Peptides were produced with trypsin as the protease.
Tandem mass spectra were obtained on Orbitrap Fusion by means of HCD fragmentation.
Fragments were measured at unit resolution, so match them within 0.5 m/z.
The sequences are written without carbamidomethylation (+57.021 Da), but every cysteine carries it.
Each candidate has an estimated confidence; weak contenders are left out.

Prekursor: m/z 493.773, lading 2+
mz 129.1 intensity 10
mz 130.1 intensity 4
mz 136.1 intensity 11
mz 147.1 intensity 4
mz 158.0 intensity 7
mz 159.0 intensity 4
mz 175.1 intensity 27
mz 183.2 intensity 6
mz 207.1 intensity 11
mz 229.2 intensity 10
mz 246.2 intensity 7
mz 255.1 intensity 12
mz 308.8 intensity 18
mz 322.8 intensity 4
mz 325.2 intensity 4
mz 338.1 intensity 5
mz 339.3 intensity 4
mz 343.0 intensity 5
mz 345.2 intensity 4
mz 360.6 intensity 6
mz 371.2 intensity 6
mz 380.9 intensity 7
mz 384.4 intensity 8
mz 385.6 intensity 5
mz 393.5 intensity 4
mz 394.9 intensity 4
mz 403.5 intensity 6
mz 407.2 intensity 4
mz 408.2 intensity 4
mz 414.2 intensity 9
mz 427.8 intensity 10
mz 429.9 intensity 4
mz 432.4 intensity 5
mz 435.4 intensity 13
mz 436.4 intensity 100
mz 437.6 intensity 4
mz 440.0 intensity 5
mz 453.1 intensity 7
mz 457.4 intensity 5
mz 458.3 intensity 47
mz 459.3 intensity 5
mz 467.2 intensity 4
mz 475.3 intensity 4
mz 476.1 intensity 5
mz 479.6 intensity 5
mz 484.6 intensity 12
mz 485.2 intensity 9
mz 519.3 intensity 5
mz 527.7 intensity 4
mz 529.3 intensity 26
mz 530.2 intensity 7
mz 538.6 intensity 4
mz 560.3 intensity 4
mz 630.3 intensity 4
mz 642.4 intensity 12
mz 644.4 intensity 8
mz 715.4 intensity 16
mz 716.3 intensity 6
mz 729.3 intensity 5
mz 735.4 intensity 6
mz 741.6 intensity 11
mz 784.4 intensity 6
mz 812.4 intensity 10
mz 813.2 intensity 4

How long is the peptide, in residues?
Length: 9 residues.

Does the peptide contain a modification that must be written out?
No, none to report.

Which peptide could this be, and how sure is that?
DRAADIVAR - 99%

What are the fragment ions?
175.1 = y1 | 246.2 = y2 | 345.2 = y3 | 458.3 = y4 | 644.4 = y6 | 322.8 = y6++ | 715.4 = y7 | 436.4 = y8++ | 414.2 = b4 | 529.3 = b5 | 642.4 = b6 | 812.4 = b8 | 229.2 = y2-NH3 | 255.1 = b2-NH3 | 325.2 = b3-H2O | 784.4 = a8 | 459.3 = y4 isotope | 530.2 = b5 isotope | 716.3 = y7 isotope

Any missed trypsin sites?
Yes; the enzyme missed 1, after R2.

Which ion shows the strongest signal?
The peak at m/z 436.4 comes from y8++, that is, the last 8 residues (RAADIVAR), charge 2+.